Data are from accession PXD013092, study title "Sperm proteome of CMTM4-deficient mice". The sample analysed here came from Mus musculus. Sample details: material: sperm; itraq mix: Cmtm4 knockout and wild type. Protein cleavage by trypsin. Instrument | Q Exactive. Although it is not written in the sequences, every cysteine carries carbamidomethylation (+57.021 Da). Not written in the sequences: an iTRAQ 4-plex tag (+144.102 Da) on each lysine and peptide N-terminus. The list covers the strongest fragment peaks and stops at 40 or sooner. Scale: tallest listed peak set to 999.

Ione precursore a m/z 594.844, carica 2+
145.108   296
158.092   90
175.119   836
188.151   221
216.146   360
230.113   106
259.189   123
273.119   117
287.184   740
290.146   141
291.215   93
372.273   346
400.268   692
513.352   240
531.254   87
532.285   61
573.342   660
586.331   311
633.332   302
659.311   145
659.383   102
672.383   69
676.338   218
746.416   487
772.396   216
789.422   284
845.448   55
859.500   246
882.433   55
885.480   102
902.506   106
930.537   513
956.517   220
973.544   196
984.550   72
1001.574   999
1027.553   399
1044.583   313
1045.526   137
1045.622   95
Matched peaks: y(1) at 175.119; y(2) at 290.146; y(5) at 676.338; y(6) at 789.422; y(7) at 902.506; y(8) at 973.544; b(1) at 216.146; b(2) at 287.184; b(3) at 400.268; b(4) at 513.352; y(1)-NH3 at 158.092; y(2)-NH3 at 273.119; y(5)-NH3 at 659.311; y(6)-NH3 at 772.396; y(7)-NH3 at 885.480; y(8)-NH3 at 956.517; a(1) at 188.151; a(2) at 259.189; a(3) at 372.273; precursor-NH3++ at 586.331; internal TQ at 230.113; intact tag at 145.108
Proposed peptide: AAILTQR(cit)DR
Confidence: about even
Close rivals: AAILTQ(deam)RDR (about even)
Source protein: Flavin-containing monooxygenase (Gm4846, B2RWH8); Position in protein: 485-493; Species: Mus musculus